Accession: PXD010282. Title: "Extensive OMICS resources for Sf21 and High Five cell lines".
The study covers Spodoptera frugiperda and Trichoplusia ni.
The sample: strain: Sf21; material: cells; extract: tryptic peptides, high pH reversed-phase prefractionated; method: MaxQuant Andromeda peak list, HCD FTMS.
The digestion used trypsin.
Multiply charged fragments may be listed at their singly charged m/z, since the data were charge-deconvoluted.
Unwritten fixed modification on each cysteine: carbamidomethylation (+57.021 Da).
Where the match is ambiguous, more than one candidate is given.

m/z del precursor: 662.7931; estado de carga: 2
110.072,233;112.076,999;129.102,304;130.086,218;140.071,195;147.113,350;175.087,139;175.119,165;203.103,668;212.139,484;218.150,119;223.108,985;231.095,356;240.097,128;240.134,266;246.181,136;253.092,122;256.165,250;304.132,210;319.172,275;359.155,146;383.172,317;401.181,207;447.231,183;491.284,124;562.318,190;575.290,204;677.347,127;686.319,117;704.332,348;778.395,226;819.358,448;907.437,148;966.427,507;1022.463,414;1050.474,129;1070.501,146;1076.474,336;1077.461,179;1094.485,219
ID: TEQFDEQQGSR
Assignment confidence: 99%
Formula: C53H81N17O23
Error: +1.9 ppm
Intensity explained: 39%
Bonds covered: 8 of 10
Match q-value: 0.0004
Observed mass: 1323.572 Da
Order not shown by the fragments: T1-E2, G9-S10
Assigned peaks: 203.103 [a2], 966.427 [y8], 819.358 [y7], 231.095 [b2], 704.332 [y6], 1076.474 [y9-H2O], 319.172 [y3], 1094.485 [y9], 401.181 [y7-H2O++], 575.290 [y5], 447.231 [y4], 1077.461 [y9-NH3], 175.119 [y1], 359.155 [b3], 686.319 [y6-H2O]